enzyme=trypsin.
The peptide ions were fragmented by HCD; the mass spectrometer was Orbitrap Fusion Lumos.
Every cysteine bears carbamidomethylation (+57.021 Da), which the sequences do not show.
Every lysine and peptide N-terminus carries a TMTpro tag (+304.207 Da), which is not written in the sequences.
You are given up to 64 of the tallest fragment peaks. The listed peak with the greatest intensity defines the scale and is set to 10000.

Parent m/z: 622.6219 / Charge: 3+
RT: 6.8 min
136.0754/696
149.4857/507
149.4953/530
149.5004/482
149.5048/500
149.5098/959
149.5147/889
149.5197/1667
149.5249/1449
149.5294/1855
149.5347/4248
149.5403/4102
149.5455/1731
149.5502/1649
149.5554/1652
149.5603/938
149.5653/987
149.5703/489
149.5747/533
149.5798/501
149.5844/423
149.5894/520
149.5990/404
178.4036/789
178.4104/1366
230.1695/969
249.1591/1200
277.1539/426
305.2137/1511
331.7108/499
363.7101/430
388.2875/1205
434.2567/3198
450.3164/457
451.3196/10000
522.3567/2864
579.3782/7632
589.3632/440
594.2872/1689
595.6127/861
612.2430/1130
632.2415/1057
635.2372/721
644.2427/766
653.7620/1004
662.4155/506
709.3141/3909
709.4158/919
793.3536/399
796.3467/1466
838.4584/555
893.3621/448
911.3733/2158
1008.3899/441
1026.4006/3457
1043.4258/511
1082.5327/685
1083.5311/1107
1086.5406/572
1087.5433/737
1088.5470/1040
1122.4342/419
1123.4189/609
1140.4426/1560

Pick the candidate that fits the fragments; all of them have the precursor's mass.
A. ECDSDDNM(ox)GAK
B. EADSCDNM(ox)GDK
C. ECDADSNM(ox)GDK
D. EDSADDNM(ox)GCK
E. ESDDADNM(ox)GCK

Option A. The counts of b and y ions that match are 11 for A, 2 for B, 4 for C, 2 for D and 2 for E.

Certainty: 0.99
Explained peaks: 451.3196 is y1; 522.3567 is y2; 579.3782 is y3; 363.7101 is y4^2; 434.2567 is b1; 594.2872 is b2; 709.3141 is b3; 796.3467 is b4; 911.3733 is b5; 1026.4006 is b6; 1140.4426 is b7; 662.4155 is y4-CH4SO; 331.7108 is y4-CH4SO^2; 893.3621 is b5-H2O; 1008.3899 is b6-H2O; 1122.4342 is b7-H2O; 1123.4189 is b7-NH3; 305.2137 is tag ion